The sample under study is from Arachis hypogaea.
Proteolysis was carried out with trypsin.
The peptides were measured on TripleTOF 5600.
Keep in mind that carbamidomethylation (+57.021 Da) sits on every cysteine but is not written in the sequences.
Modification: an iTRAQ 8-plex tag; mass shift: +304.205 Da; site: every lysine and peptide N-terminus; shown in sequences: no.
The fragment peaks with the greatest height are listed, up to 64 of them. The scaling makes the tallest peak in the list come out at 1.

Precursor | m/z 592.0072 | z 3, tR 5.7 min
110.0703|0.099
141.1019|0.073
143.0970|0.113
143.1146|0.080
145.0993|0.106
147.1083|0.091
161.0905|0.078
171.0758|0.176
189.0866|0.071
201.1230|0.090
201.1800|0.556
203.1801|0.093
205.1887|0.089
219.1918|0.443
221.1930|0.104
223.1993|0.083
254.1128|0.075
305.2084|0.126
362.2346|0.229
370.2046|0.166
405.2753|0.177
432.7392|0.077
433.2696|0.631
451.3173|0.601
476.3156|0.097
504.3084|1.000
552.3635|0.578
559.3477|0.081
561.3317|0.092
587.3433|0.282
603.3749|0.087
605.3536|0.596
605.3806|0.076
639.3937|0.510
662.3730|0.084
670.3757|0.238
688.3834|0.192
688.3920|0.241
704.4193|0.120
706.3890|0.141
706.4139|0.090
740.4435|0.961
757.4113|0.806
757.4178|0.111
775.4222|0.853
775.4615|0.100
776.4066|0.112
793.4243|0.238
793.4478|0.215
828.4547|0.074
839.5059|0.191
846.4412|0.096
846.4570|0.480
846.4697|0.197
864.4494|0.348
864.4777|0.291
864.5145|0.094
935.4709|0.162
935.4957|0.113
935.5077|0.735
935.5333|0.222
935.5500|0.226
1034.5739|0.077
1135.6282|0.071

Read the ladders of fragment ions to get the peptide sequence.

From precursor m/z 592.0072 and charge 3+, the neutral mass comes to 1773.000 Da.

The y-ion series, read from the C-terminus, with a start of 19.018 (water plus a proton):
y1 451.3173: +432.2995 = K(+304.21)
y2 552.3635: +101.0462 = T
y3 639.3937: +87.0302 = S
y4 740.4435: +101.0498 = T
y5 839.5059: +99.0624 = V
The last y ion falls 934.50 short of MH+, which corresponds to a gap, not read here

b ladder (N-terminus first), start = proton (1.007):
b1 362.2346: +361.2273 = G with the terminal +304.21
b2 433.2696: +71.0350 = A
b3 504.3084: +71.0388 = A
b4 605.3536: +101.0452 = T
b5 706.4139: +101.0603 = T
b7 864.4777: +158.0638 = tentatively A + S, or G + T, order unknown
b8 935.5077: +71.0300 = A
b9 1034.5739: +99.0662 = V
b10 1135.6282: +101.0543 = T
From the final b ion to the whole peptide (MH+ minus water): 620.37 = a gap, not read here

The steps fix GAATT{158.0638}AVTSTK, where a mass stands for residues that they leave open.

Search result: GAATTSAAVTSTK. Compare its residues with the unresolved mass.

SA weighs 158.069, for the gap of 158.0638.
Peptide mass: 1773.009 Da (calculated).

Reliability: 0.99
Matched peaks: 504.3084 = b_3, 740.4435 = y_4, 775.4222 = b_6-H2O, 935.5077 = b_8, 433.2696 = b_2, 451.3173 = y_1, 605.3536 = b_4, 552.3635 = y_2, 639.3937 = y_3, 846.4570 = b_7-H2O, 864.4777 = b_7, 587.3433 = b_4-H2O, 688.3920 = b_5-H2O, 793.4243 = b_6, 362.2346 = b_1, 839.5059 = y_5, 405.2753 = a_2, 171.0758 = internal-TS-H2O, 476.3156 = a_3, 201.1230 = internal-VT, 706.4139 = b_5, 662.3730 = y_11-H2O++, 161.0905 = internal-TS-CO, 1034.5739 = b_9, 189.0866 = internal-TS, 1135.6282 = b_10